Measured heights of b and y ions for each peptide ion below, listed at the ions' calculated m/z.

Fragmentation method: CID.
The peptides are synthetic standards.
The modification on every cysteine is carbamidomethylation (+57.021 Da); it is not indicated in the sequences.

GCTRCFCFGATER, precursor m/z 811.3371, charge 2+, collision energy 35
304.162	57	y2
319.107	127	b3
391.657	26	b6^2
475.208	193	b4
476.246	211	y4
494.221	91	y8^2
533.268	295	y5
545.207	60	b8^2
573.718	135	b9^2
609.236	172	b10^2
635.239	239	b5
652.287	94	y10^2
680.336	501	y6
702.811	437	y11^2
724.281	238	b12^2
782.307	999	b6
782.826	468	y12^2
840.367	387	y7
942.338	248	b7
987.435	460	y8
1089.406	148	b8
1146.428	127	b9
1147.466	774	y9
1217.465	222	b10
1318.513	238	b11
1404.615	68	y11
1447.555	691	b12

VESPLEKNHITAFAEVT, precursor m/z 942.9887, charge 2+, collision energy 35
316.150	25	b3
348.177	24	y3
413.203	33	b4
419.214	41	y4
449.237	8	b8^2
526.287	62	b5
566.282	65	y5
574.309	27	b10^2
615.828	41	y11^2
637.319	48	y6
655.330	166	b6
660.351	67	b12^2
680.349	90	y12^2
733.886	195	b13^2
738.367	91	y7
769.404	548	b14^2
783.425	235	b7
785.417	178	y14^2
828.933	601	y15^2
833.925	938	b15^2
851.451	140	y8
883.460	999	b16^2
893.455	47	y16^2
897.468	136	b8
988.510	47	y9
1034.526	65	b9
1102.553	87	y10
1147.611	230	b10
1230.648	97	y11
1248.658	62	b11
1319.695	176	b12
1359.690	36	y12
1466.764	68	b13
1537.801	54	b14
1569.827	21	y14
1666.844	5	b15

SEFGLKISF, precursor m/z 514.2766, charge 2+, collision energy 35
166.086	196	y1
217.082	433	b2
253.118	366	y2
304.194	5	y5^2
364.150	178	b3
366.202	55	y3
388.221	29	b7^2
406.239	244	y7^2
421.172	54	b4
431.737	124	b8^2
494.297	299	y4
534.256	131	b5
607.381	71	y5
662.351	65	b6
664.403	365	y6
775.435	412	b7
811.471	999	y7
862.467	355	b8
940.514	7	y8

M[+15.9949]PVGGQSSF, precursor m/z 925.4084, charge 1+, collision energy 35
340.150	38	y3
344.164	295	b3
401.185	125	b4
458.207	137	b5
468.209	70	y4
525.230	86	y5
582.252	999	y6
586.265	647	b6
673.297	453	b7
681.320	746	y7
760.329	548	b8
778.373	279	y8